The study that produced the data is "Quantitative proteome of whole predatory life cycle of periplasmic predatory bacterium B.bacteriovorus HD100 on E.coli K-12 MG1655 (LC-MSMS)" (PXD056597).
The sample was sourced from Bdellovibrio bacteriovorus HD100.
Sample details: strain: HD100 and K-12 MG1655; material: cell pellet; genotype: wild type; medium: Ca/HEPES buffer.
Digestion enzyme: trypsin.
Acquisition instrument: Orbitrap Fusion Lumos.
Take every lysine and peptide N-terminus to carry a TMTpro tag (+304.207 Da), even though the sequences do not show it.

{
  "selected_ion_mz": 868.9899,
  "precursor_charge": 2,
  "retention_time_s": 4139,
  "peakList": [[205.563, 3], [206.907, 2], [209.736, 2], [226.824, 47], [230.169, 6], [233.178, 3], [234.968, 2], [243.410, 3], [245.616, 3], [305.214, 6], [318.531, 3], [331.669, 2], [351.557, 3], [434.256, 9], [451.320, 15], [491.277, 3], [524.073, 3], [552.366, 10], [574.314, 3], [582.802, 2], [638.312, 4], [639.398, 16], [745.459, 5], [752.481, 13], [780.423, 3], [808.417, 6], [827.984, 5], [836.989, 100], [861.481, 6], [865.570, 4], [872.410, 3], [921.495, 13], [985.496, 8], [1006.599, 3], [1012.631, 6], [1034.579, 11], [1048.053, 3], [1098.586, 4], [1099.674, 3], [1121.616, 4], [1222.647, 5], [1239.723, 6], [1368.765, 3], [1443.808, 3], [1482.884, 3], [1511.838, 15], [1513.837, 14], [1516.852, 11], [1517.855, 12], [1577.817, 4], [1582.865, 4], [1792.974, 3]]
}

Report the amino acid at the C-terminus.
K (lysine).

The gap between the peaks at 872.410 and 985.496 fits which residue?
The residue mass of leucine or isoleucine (L/I) is 113.084, which matches the gap of 113.086.

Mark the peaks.
  451.32 y1+ +K
  552.37 y2+ +T
  639.40 y3+ +S
  752.48 y4+ +L
  865.57 y5+ +L
  1012.63 y6+ +F
  1099.67 y7+ +S
  434.26 b1+ +E
  491.28 b2+ +G
  638.31 b3+ +M[Oxidation]
  872.41 b5+ +SF
  985.50 b6+ +L
  1098.59 b7+ +L
  1239.72 y9-CH4SO+
  574.31 b3-CH4SO+
  808.42 b5-CH4SO+
  921.50 b6-CH4SO+
  1034.58 b7-CH4SO+
  1121.62 b8-CH4SO+
  836.99 precursor-CH4SO++
  305.21 tag ion

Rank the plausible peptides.
EGM[Oxidation]SFLLSTK
Est. probability: 99%
Also possible: n/a

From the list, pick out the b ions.
b1, b2, b3, b5, b6 and b7.

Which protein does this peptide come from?
Dihydrolipoyl dehydrogenase (lpdA, Q6MJP0), residues 230 to 239.